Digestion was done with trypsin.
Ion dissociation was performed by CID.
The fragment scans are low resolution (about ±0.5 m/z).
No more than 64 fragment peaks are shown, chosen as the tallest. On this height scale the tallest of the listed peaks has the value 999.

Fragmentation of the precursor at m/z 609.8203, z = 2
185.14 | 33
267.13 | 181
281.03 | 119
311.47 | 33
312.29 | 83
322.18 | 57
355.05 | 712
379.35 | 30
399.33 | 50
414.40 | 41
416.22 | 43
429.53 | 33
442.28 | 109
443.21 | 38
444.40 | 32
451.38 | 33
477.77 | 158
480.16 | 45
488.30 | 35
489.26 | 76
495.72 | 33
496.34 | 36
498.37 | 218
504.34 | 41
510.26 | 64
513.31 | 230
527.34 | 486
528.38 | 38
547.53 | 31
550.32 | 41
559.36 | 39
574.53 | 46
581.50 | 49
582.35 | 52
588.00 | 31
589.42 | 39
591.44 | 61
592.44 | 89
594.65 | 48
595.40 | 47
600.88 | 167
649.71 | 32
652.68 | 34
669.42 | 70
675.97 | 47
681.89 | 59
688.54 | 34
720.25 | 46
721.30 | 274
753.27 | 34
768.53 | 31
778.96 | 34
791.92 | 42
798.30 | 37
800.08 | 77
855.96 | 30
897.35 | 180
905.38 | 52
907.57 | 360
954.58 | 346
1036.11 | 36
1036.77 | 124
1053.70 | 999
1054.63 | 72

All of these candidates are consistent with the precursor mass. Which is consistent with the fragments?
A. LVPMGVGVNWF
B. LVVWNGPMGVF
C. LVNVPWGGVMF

The answer is B.

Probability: 0.99
Peaks accounted for: a2 185.14, b3 312.29, y3 322.18, b4 498.37, y5 550.32, p-H2O++ 600.88, b6 669.42, y7 721.30, b8 897.35, y8 907.57, b9 954.58, b10-NH3 1036.77, b10 1053.70, b10 isotope 1054.63